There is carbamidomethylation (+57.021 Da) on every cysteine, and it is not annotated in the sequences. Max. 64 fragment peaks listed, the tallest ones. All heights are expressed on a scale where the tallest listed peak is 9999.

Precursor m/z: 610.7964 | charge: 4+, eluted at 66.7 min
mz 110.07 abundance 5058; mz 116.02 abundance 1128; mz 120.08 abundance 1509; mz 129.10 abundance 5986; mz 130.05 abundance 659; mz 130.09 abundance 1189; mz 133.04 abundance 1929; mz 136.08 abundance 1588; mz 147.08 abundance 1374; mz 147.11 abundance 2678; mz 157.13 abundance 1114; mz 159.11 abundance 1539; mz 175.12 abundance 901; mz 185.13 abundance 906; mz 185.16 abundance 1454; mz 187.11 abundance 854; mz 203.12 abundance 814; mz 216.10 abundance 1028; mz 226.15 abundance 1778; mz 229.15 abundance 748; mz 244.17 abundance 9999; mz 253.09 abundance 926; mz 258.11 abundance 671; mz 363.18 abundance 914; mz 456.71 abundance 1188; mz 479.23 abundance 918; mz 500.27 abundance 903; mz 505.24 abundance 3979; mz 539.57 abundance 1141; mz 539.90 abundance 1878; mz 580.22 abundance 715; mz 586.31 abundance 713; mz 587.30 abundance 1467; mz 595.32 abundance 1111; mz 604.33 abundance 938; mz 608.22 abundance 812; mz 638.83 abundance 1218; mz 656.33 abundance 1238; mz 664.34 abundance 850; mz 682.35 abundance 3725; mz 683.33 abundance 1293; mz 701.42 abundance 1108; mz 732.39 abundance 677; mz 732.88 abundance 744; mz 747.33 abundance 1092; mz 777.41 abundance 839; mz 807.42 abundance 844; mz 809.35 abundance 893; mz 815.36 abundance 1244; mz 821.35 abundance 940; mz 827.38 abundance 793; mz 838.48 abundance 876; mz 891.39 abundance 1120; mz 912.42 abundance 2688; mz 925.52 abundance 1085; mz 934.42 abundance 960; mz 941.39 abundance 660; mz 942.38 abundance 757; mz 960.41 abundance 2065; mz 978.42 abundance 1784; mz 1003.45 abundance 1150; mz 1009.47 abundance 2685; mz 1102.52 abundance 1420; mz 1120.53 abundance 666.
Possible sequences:
* KLEESCSGSVSSTYSHSALSVPK (prob. 99%)
PTMs: only the fixed ones | Chemical formula: C102H166N28O39S | Calculated monoisotopic mass: 2439.1588 Da | Error: -0.9 ppm | Backbone bonds with an ion: 13 of 22 | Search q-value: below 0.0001 | Precursor neutral mass: 2439.156 Da
Annotation:
- 244.17: y2
- 129.10: y1-18
- 110.07: immonium H
- 682.35: y13^2
- 147.11: y1
- 960.41: b9-18
- 133.04: immonium C(cam)
- 978.42: b9
- 226.15: y2-18
- 136.08: immonium Y
- 587.30: b5
- 638.83: y12^2
- 130.09: y1-17
- 891.39: b8
- 595.32: y11^2
- 701.42: y7
- 747.33: b6
- 925.52: y9
- 500.27: b4
- 838.48: y8
- 586.31: y11-18^2

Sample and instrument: The sample was prepared from Mus musculus. The protease used was trypsin. Instrument: Orbitrap Exploris 480, HCD.